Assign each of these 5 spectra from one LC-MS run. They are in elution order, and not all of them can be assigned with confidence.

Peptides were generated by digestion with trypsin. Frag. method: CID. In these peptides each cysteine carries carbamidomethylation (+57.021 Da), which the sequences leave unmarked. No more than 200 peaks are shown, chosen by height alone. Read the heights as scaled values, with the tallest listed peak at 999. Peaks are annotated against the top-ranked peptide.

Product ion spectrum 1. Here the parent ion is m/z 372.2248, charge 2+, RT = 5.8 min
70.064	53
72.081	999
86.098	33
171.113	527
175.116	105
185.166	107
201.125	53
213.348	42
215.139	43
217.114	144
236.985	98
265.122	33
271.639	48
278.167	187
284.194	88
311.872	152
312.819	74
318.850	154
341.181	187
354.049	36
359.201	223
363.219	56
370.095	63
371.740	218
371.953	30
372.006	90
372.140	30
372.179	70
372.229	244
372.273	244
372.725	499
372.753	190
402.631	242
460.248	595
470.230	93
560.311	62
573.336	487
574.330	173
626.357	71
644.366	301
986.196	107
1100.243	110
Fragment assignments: y1 at 175.116, y3 at 359.201, y4 at 460.248, y5 at 573.336, y6 at 644.366, b2 at 171.113, b3 at 284.194, y5-H2O(2+) at 278.167, y6-H2O at 626.357, precursor-H2O(2+) at 363.219, internal LT at 215.139, imm P at 70.064, imm V at 72.081, imm L/I at 86.098
Candidate peptides: {"VALTSPR": "98%"}
Modifications: none
Matched intensity: 51%

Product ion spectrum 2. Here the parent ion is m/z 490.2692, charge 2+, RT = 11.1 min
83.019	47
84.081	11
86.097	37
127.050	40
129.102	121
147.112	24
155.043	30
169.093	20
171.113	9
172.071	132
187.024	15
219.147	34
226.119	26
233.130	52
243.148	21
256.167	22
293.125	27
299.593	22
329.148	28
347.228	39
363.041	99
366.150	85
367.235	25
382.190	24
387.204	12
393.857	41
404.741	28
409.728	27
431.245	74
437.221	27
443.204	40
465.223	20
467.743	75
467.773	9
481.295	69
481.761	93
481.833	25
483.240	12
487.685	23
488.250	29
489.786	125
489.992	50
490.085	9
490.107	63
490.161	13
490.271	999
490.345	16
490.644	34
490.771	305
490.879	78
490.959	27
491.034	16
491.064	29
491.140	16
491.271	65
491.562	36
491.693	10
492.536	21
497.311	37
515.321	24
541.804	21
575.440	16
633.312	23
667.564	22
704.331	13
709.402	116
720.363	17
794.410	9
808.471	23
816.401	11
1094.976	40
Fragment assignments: y1 at 147.112, y3 at 347.228, y5 at 515.321, y7 at 709.402, y8 at 808.471, y8(2+) at 404.741, b2 at 172.071, b5 at 465.223, b7 at 633.312, y1-H2O at 129.102, y5-H2O at 497.311, b2-NH3 at 155.043, b9-NH3 at 816.401, a3 at 243.148, precursor-NH3(2+) at 481.761, precursor(2+) at 490.271, imm K-NH3 at 84.081, imm L/I at 86.097, precursor(2+) isotope at 490.771
Candidate peptides: {"GNVGHPASIK": "98%"}
Modifications: none
Matched intensity: 54%

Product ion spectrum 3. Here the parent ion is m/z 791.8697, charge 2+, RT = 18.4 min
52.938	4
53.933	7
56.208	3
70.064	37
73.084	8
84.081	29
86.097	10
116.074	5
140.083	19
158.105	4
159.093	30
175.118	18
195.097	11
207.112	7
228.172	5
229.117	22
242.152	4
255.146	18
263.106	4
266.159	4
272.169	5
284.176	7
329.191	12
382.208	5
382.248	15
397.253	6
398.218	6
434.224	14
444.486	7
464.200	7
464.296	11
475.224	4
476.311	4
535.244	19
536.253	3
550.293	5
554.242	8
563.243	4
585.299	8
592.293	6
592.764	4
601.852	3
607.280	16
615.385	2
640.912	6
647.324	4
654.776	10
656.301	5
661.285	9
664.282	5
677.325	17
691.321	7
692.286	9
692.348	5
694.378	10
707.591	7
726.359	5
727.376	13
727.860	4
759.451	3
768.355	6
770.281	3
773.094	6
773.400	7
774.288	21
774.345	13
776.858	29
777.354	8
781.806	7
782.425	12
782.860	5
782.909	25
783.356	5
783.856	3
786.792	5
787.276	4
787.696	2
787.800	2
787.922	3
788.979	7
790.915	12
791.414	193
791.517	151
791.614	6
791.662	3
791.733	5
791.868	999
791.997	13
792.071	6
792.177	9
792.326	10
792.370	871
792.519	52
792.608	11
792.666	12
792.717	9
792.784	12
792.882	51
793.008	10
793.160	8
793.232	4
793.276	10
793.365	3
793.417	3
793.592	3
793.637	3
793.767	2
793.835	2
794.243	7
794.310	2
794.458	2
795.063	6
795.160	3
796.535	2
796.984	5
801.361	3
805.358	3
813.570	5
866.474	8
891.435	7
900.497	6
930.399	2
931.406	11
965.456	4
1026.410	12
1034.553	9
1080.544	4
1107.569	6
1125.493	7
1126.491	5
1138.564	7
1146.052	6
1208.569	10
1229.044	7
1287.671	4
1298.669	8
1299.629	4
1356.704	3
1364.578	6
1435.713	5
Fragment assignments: no ion series assigned
Candidate peptides: no peptide assigned

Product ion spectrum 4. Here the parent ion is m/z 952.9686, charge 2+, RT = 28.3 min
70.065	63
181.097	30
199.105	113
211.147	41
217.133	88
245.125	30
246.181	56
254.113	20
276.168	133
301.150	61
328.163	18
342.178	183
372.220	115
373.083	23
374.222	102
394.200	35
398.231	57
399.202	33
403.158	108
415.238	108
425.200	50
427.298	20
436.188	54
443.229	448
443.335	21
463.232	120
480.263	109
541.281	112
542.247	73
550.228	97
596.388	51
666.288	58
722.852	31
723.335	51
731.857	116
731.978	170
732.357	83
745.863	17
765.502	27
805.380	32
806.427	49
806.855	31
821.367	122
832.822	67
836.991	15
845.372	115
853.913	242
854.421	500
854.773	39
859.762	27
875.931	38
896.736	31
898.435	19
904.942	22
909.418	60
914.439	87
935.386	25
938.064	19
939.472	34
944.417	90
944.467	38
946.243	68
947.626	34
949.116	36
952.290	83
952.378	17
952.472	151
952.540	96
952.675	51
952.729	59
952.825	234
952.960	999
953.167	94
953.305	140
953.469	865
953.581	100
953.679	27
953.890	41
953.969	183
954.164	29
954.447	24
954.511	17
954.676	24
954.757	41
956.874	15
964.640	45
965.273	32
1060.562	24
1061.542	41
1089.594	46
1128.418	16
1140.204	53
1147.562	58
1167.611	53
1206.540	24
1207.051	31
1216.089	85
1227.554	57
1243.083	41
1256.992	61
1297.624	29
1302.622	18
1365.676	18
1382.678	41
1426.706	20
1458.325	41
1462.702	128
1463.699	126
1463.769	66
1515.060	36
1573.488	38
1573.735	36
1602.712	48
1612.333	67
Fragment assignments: y3 at 480.263, y9 at 1060.562, y10 at 1147.562, y12 at 1365.676, y13 at 1462.702, y13(2+) at 731.857, y14(2+) at 805.380, y15(2+) at 853.913, b2 at 199.105, b4 at 443.229, b8 at 845.372, y3-NH3 at 463.232, y13-H2O(2+) at 722.852, y13-NH3(2+) at 723.335, b2-H2O at 181.097, precursor-NH3(2+) at 944.467, precursor(2+) at 952.960, internal PFP at 342.178, imm P at 70.065, y13(2+) isotope at 732.357, precursor(2+) isotope at 953.469, y13 isotope at 1463.699
Candidate peptides: {"PTPFPMSSPSPALDFWK": "70%", "none of these": "30%"}

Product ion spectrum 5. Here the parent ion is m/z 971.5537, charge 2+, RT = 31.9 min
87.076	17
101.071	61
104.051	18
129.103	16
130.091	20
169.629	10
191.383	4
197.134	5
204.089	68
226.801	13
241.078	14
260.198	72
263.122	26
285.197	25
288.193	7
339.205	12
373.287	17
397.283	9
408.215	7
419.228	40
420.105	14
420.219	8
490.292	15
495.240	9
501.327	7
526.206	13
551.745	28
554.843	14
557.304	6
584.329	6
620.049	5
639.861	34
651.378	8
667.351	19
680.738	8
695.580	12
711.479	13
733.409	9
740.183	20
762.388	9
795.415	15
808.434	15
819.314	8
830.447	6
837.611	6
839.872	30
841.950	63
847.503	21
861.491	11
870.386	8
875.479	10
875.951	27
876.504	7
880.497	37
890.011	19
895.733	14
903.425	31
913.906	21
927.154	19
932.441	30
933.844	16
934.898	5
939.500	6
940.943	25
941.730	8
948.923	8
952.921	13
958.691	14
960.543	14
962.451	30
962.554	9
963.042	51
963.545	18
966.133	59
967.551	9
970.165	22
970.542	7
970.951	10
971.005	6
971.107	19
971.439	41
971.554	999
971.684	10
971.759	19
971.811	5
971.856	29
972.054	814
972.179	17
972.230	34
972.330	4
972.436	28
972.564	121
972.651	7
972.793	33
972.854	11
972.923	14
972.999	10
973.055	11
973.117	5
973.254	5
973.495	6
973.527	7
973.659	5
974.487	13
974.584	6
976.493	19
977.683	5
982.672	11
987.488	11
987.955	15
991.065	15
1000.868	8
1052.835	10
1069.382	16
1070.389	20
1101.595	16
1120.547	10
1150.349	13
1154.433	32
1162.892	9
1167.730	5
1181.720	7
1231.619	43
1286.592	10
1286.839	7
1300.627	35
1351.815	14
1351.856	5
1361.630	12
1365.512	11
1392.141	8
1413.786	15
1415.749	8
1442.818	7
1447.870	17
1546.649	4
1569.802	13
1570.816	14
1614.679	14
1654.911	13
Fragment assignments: no ion series assigned
Candidate peptides: none found